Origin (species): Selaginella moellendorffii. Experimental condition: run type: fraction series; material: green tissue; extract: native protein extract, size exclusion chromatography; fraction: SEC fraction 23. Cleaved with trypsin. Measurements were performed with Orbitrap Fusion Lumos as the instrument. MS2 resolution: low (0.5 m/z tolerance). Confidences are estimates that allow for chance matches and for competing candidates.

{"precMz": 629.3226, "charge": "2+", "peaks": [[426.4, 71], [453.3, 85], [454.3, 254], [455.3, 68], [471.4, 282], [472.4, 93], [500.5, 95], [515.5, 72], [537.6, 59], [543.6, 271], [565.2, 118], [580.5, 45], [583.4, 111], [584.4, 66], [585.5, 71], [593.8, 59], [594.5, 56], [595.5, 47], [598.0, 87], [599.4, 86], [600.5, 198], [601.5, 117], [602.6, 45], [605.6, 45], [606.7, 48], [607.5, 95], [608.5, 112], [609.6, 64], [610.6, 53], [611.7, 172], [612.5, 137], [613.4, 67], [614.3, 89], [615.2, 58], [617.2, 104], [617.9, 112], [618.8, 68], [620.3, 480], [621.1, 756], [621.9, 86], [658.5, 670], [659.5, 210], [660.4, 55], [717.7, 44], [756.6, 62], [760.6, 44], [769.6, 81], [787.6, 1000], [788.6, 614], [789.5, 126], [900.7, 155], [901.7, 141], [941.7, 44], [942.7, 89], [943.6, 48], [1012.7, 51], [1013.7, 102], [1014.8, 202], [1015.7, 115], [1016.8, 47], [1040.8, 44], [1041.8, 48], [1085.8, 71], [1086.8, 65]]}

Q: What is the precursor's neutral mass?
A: 1256.631 Da, i.e. (m/z − 1.00728) × 2.

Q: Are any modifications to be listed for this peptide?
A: No reportable modification.

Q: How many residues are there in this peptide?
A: It contains 12 residues.

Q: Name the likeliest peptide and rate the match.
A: ATANIEPEDVAK, 99%

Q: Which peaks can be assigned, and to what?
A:
y6: 658.5
y7: 787.6
y8: 900.7
y9: 1014.8
y10: 1085.8
y10^2: 543.6
b5: 471.4
b6: 600.5
b9: 941.7
b5-H2O: 453.3
b5-NH3: 454.3
b6-NH3: 583.4
precursor-H2O^2: 620.3
b5-NH3 M+1: 455.3
b5 M+1: 472.4
y6 M+1: 659.5
y7 M+1: 788.6
y9 M+1: 1015.7

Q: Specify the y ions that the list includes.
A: y6, y7, y8, y9 and y10.

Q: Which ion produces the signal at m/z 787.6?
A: That peak, m/z 787.6, is y7: the last 7 residues (EPEDVAK), charge 1+.